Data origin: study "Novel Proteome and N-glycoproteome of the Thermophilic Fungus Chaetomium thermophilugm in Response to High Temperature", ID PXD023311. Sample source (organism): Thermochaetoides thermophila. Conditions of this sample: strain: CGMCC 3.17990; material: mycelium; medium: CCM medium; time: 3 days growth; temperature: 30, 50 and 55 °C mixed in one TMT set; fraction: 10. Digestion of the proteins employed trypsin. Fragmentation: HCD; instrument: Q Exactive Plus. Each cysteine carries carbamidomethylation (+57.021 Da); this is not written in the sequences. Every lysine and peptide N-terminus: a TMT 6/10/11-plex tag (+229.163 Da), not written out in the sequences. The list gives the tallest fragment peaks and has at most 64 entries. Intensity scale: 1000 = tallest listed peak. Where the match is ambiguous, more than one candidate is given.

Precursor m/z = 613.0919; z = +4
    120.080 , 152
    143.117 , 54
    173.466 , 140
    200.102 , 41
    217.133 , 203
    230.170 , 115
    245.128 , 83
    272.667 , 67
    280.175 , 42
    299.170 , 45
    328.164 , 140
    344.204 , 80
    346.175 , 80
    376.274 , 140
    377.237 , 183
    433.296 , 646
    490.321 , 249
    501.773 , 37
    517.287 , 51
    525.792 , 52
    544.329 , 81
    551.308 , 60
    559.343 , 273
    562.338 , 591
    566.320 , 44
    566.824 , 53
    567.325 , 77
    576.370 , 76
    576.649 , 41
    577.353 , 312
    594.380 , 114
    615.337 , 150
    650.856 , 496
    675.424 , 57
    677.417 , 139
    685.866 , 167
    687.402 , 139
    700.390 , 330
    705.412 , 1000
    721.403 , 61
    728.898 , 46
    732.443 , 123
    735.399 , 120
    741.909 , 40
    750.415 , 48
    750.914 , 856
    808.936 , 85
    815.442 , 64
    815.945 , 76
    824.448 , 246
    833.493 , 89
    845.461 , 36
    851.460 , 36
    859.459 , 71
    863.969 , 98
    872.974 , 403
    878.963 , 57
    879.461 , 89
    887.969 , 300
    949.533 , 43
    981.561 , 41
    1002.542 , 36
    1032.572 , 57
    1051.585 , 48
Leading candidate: unassigned